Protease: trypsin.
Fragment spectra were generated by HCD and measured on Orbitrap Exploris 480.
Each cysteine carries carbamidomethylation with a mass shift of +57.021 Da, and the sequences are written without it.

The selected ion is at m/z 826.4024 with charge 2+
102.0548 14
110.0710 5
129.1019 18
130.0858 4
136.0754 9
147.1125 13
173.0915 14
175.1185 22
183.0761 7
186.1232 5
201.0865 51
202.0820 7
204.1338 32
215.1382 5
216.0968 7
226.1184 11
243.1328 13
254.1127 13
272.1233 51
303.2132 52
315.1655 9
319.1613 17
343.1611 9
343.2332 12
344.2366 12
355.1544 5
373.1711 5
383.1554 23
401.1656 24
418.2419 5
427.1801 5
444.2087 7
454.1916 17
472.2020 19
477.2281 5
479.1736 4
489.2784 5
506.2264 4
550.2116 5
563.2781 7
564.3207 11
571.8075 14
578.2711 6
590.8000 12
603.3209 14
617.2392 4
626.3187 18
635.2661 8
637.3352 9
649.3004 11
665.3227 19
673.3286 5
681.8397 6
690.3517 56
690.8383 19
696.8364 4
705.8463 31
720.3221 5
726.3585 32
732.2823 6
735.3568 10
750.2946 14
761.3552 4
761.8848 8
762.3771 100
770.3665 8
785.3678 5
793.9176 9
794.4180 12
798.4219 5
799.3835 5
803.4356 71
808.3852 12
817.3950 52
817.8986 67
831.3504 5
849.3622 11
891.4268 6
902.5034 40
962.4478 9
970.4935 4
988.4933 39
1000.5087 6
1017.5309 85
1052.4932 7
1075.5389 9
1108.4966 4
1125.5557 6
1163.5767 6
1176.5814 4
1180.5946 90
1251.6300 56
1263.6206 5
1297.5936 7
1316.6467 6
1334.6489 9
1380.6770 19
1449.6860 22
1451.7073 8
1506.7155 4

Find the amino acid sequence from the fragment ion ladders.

At charge 2+, a precursor m/z of 826.4024 gives a neutral mass of 1650.790 Da.

Stepping through the y ions from the C-terminus, beginning from water plus a proton (19.018):
y1 175.1185: +156.1007 = R
y2 303.2132: +128.0947 = K
y3 418.2419: +115.0287 = D
y4 489.2784: +71.0365 = A
y5 603.3209: +114.0425 = N
y6 690.3517: +87.0308 = S
y7 803.4356: +113.0839 = L/I
y8 902.5034: +99.0678 = V
y9 1017.5309: +115.0275 = D
y10 1180.5946: +163.0637 = Y
y11 1251.6300: +71.0354 = A
y12 1380.6770: +129.0470 = E
y13 1451.7073: +71.0303 = A
Intact peptide (MH+) less the final y ion: 200.09 = a gap (could be A + E, in either order)

b ions, from the N-terminus, starting at a proton (1.007):
b2 201.0865: +200.0792 = a gap (could be A + E, in either order)
b3 272.1233: +71.0368 = A
b4 401.1656: +129.0423 = E
b5 472.2020: +71.0364 = A
b6 635.2661: +163.0641 = Y
b7 750.2946: +115.0285 = D
b8 849.3622: +99.0676 = V
b9 962.4478: +113.0856 = L/I

These singly charged ions give only part of the sequence: <gap 200.0792>AEAYDVLSNADKR. Mass does not tell L from I, so L stands for either.

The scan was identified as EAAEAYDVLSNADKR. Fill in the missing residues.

200.0792: EA, 200.080 by calculation
Its calculated mass is 1650.785 Da, and the precursor gives 1650.790.

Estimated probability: 99%
Annotation: 1180.5946 y10, 1017.5309 y9, 803.4356 y7, 817.8986 precursor-H2O 2+ isotope, 1251.6300 y11, 690.3517 y6, 817.3950 precursor-H2O 2+, 303.2132 y2, 272.1233 b3, 201.0865 b2, 902.5034 y8, 726.3585 y13 2+, 401.1656 b4, 383.1554 b4-H2O, 175.1185 y1, 472.2020 b5, 1380.6770 y12, 690.8383 y12 2+, 626.3187 y11 2+, 454.1916 b5-H2O, 603.3209 y5, 102.0548 a1, 750.2946 b7, 173.0915 a2, 254.1127 b3-H2O, 590.8000 y10 2+, 849.3622 b8, 136.0754 imm(Y), 315.1655 internal-LSN, 962.4478 b9, 343.1611 internal-AAEA, 1451.7073 y13, 635.2661 b6, 202.0820 internal-SN, 444.2087 a5, 183.0761 b2-H2O, 732.2823 b7-H2O, 1000.5087 y9-NH3, 681.8397 y12-H2O 2+, 1163.5767 y10-NH3, 831.3504 b8-H2O, 373.1711 a4, 418.2419 y3, 673.3286 y6-NH3, 489.2784 y4, 479.1736 internal-EAYD